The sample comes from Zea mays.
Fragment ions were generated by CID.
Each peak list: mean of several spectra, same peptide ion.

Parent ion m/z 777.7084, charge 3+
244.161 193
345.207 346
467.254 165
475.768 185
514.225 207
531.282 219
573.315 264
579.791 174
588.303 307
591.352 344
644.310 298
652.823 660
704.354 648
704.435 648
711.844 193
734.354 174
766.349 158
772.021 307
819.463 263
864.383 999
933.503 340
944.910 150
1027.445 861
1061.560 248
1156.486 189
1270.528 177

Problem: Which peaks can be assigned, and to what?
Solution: 244.161 y2 | 345.207 y3 | 573.315 y5 | 704.354 y6 | 864.383 y7 | 1027.445 y8 | 514.225 y8++ | 1156.486 y9 | 1270.528 y10 | 591.352 b5 | 704.435 b6 | 819.463 b7 | 933.503 b8 | 467.254 b8++ | 1061.560 b9 | 531.282 b9++ | 588.303 b10++ | 652.823 b11++ | 734.354 b12++ | 579.791 b10-NH3++ | 644.310 b11-NH3++ | 772.021 prec-NH3+++

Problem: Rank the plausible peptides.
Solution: ILNHLIN(+0.98)NQNEYC(+57.02)MEVTPK
Conf.: fairly high
Alternatives: ILNHLINN(+0.98)QNEYC(+57.02)MEVTPK - very low
The doubt is over which residue is modified.